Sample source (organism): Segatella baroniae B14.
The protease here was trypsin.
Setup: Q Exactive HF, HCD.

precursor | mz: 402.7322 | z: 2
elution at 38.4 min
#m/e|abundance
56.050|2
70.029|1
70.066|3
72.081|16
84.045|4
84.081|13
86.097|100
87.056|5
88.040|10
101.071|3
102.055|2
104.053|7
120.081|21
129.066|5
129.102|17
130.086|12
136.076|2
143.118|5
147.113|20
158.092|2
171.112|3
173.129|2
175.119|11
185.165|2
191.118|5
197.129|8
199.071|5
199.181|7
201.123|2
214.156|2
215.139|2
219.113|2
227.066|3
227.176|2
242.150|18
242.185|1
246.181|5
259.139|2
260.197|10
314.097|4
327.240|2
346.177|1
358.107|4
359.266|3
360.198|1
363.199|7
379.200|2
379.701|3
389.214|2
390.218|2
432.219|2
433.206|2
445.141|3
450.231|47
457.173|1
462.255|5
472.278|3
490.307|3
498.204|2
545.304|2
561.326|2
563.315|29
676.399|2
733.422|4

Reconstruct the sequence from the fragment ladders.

Precursor (2+) at m/z 402.7322: neutral mass 803.450 Da.

y ions in order from the C-terminus, measured from water plus a proton (19.018):
y1 175.119: +156.101 = R
y3 363.199: +188.080 = a mass that would fit G + M, or S + T
y4 450.231: +87.032 = S
y5 563.315: +113.084 = L/I
y6 676.399: +113.084 = L/I
y7 733.422: +57.023 = G
Between the last y ion and the whole peptide (MH+): 71.04 = A

b series, N-terminal end first, starting from the mass of a proton (1.007):
b ion 129.066: +128.059 = a mass that would fit Q, or A + G
b ion 242.150: +113.084 = L/I

Reading, N- to C-terminus: AGLLS[188.080 Da]R (unresolved stretches are given as masses). Read L as L or I.

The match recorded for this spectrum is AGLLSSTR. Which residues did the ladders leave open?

ST weighs 188.080, for the gap of 188.080.
Its calculated mass is 803.450 Da, and the precursor gives 803.450.

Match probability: 99%
Fragment assignments: L/I immonium = 86.097 | y4 = 450.231 | y5 = 563.315 | b3 = 242.150 | y1 = 175.119 | y3 = 363.199 | LL-CO internal = 199.181 | GL-CO internal = 143.118 | b2 = 129.066 | y7 = 733.422 | GL internal = 171.112 | a2 = 101.071 | LS internal = 201.123 | LL internal = 227.176 | y6 = 676.399 | y5-H2O = 545.304 | LS-CO internal = 173.129 | y2-NH3 = 259.139 | a3 = 214.156 | y4-NH3 = 433.206 | y1-NH3 = 158.092 | y4-H2O = 432.219